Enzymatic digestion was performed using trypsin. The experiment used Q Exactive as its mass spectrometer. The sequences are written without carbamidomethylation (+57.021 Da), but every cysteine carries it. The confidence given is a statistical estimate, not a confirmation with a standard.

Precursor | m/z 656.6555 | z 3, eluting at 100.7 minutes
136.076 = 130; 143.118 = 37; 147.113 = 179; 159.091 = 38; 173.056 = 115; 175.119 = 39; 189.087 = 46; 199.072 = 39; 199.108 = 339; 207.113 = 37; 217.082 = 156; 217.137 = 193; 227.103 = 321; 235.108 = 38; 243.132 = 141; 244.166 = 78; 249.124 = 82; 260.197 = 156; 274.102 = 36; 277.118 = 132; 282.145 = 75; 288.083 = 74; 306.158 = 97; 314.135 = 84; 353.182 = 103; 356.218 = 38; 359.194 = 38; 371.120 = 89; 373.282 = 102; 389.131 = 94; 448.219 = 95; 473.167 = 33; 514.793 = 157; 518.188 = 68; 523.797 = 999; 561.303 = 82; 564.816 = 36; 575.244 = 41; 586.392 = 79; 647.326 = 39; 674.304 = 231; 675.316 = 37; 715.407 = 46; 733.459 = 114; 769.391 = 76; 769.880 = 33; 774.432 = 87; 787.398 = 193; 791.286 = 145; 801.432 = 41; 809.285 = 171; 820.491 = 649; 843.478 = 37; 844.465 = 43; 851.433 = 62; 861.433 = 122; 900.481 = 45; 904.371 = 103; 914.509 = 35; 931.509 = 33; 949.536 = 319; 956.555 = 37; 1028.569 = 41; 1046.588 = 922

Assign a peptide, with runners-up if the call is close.
1. GDDTFESGIPESFNVLIK	high

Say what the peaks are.
147.113: y1 | 173.056: b2 | 189.087: DT-CO internal | 199.072: DT-H2O internal | 199.108: PE-CO internal | 207.113: SF-CO internal | 217.082: DT internal | 227.103: PE internal | 235.108: SF internal | 249.124: TF internal | 260.197: y2 | 274.102: ESG internal | 277.118: FE internal | 288.083: b3 | 314.135: PES internal | 371.120: b4-H2O | 373.282: y3 | 389.131: b4 | 448.219: SFNV internal | 514.793: y9-H2O 2+ | 518.188: b5-H2O | 523.797: y9 2+ | 575.244: PESFN internal | 586.392: y5 | 733.459: y6 | 791.286: b8-H2O | 820.491: y7 | 904.371: b9-H2O | 949.536: y8 | 1028.569: y9-H2O | 1046.588: y9

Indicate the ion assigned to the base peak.
The ion at m/z 523.797 is y9 2+, corresponding to the last 9 residues (PESFNVLIK), charge 2+.

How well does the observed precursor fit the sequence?
The theoretical m/z is 656.6581, which gives an error of -3.9 ppm.